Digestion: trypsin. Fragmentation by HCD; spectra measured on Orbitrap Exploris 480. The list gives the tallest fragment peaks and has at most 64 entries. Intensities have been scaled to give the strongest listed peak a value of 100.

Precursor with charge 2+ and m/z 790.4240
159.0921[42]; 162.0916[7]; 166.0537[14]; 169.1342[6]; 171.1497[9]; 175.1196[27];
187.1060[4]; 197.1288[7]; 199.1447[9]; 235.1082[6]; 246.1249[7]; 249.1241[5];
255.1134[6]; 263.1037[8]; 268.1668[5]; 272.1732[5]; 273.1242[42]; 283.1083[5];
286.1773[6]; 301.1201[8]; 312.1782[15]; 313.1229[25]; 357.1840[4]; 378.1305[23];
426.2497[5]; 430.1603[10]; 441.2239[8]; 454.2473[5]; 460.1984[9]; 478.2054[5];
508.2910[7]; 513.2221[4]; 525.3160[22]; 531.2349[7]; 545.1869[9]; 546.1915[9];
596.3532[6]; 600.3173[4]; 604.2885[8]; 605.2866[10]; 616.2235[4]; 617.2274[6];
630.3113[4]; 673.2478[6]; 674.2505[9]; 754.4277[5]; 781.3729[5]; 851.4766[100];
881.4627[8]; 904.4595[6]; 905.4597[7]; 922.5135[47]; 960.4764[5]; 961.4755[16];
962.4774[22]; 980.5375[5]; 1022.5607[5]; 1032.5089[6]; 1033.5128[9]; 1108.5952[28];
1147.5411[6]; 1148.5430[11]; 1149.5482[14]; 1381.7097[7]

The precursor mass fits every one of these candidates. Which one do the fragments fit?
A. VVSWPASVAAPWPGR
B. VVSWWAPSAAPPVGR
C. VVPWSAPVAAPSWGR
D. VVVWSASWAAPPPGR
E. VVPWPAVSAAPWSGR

Best fit: B

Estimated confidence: 99%
Marked peaks: 159.09 = immonium W; 169.13 = int. PV-CO; 171.15 = a2; 175.12 = y1; 197.13 = int. PV; 199.14 = b2; 268.17 = b3-H2O; 286.18 = b3; 454.25 = b4-H2O; 460.20 = int. SWW; 508.29 = y5-NH3; 525.32 = y5; 531.23 = int. SWWA; 596.35 = y6; 754.43 = y8; 851.48 = y9; 922.51 = y10; 1108.60 = y11; 1381.71 = y13